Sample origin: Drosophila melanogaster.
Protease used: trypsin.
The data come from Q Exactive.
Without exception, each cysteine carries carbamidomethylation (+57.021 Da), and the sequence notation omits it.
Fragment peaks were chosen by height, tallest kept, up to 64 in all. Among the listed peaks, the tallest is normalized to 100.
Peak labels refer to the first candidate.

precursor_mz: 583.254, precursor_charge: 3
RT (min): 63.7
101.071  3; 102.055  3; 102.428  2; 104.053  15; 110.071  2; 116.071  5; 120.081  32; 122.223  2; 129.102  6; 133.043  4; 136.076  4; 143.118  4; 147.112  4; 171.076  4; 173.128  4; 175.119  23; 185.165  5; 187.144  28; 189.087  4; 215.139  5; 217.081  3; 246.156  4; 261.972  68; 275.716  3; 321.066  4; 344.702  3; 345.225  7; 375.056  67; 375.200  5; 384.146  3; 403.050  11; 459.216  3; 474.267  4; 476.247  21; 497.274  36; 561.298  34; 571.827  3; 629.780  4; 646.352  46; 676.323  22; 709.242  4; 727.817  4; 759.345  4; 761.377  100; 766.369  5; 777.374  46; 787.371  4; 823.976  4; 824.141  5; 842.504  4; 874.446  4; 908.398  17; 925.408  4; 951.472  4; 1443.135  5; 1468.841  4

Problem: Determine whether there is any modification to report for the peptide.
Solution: None.

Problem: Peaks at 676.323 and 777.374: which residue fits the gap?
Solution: Here the gap is 101.051, a match for threonine (T) with its residue mass of 101.048.

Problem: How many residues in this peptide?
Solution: Length: 15 residues.

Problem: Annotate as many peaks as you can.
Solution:
ion	m/z
imm(E)	102.06
imm(M)	104.05
imm(F)	120.08
imm(C(cam))	133.04
b2-H2O	171.08
y1	175.12
b2	189.09
y2	246.16
y3	345.23
y4	474.27
y5	561.30
y6	676.32
b6-H2O	709.24
y7	777.37

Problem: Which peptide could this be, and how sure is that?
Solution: TSACCFLMTDSEVAR
Probability: 99%
Could also be: none